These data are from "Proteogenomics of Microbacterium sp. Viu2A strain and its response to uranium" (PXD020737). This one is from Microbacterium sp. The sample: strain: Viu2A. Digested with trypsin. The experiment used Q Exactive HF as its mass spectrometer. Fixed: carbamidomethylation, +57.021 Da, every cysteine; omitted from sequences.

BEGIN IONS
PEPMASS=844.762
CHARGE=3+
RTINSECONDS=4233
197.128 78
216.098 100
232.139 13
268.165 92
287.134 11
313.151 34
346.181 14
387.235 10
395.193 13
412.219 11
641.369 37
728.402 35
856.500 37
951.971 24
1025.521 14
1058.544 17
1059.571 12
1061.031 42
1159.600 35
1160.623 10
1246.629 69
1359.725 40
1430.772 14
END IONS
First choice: TNPVAFGEASQALSTSDKSPVVNGR
Confidence: secure, 99%
Mods: none; Elemental formula: C107H174N32O39; Theoretical neutral mass: 2531.2616 Da; Share of listed intensity explained: 96%; Cleavages seen: 15 of 24; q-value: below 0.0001; Source protein: Nucleotidyltransferase (NMQ05_03180, A0ACD4B7N9); Observed mass: 2531.264 Da
Peak identities: 216.098 is b2, 268.165 is internal PVA, 197.128 is internal PV, 1246.629 is y12, 1061.031 is y21++, 1359.725 is y13, 856.500 is y8, 641.369 is y6, 728.402 is y7, 1159.600 is y11, 313.151 is b3, 951.971 is y19++, 1058.544 is y10, 1430.772 is y14, 1025.521 is y20++, 346.181 is y3, 232.139 is y2, 395.193 is b4-NH3, 412.219 is b4, 287.134 is internal ASQ